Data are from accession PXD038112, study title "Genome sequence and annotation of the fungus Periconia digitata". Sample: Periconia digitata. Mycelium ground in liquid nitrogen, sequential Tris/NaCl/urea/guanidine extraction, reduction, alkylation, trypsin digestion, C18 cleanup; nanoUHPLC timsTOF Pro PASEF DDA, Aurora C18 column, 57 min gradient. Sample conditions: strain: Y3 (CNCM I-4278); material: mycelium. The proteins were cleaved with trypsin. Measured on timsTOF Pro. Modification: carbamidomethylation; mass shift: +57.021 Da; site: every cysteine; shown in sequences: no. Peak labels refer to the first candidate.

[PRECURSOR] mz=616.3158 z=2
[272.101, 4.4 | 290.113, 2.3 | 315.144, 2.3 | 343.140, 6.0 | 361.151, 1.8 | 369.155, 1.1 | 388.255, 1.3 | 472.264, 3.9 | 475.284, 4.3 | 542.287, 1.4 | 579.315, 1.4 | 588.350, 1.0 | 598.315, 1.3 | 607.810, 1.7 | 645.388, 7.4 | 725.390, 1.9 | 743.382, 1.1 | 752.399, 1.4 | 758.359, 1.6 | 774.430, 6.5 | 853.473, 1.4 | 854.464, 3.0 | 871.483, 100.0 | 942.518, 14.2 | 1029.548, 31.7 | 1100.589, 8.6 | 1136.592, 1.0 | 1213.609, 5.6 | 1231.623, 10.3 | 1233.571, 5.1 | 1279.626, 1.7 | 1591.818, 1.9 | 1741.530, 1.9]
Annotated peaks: y8 871.48; y10 1029.55; y9 942.52; parent 1231.62; y11 1100.59; y6 645.39; y7 774.43; b4-18 343.14; b3-18 272.10; y4 475.28; b3 290.11; b4 361.15; y11-17^2 542.29; y8-18 853.47; y3 388.26
Plausible peptides:
1. MASAPEGLSLQK 99%
PTMs: none | Molecular formula: C52H90N14O18S | Calculated monoisotopic mass: 1230.6278 Da | Mass error: -8.7 ppm | Intensity explained: 84% | Backbone bonds with an ion: 8 of 11 | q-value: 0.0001 | Protein's organism: Periconia digitata | Precursor neutral mass: 1230.617 Da | Order not fixed by the main ion series: G7-L8, L10-K12